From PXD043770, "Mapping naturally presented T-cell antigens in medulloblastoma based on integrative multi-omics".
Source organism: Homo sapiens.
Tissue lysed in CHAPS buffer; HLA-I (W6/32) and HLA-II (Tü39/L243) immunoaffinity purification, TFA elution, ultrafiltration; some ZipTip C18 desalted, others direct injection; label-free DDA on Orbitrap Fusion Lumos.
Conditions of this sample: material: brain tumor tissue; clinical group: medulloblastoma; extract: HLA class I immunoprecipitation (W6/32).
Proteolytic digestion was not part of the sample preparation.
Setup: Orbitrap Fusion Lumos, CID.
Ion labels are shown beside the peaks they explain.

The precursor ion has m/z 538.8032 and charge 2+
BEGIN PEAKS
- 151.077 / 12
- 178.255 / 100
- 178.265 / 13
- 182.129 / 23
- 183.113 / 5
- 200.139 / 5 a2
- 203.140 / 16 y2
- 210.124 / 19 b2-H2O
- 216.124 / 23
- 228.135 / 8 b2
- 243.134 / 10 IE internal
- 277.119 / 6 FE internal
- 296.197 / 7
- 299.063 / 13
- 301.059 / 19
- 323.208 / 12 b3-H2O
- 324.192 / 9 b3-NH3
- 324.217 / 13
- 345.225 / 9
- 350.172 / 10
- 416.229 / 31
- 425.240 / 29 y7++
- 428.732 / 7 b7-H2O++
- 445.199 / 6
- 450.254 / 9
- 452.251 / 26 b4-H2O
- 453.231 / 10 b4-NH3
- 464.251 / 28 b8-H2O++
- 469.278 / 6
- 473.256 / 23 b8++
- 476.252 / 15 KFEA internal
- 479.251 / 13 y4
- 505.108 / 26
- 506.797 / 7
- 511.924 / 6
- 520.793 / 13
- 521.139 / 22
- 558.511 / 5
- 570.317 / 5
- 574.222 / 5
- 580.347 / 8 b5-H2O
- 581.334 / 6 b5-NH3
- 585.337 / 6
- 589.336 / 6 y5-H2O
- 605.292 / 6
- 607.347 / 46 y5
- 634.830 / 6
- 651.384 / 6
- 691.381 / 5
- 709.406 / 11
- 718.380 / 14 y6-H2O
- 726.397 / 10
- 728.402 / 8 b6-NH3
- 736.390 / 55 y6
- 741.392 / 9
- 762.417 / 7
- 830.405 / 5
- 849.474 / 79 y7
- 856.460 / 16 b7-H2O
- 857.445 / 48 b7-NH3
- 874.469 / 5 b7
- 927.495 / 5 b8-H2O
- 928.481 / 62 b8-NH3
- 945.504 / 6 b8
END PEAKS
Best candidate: QVIEKFEAL (99%)
Error: +0.5 ppm
Matched intensity: 57%
Cleavages seen: 6 of 8
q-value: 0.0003
Protein: Myosin phosphatase Rho-interacting protein (MPRIP, Q6WCQ1)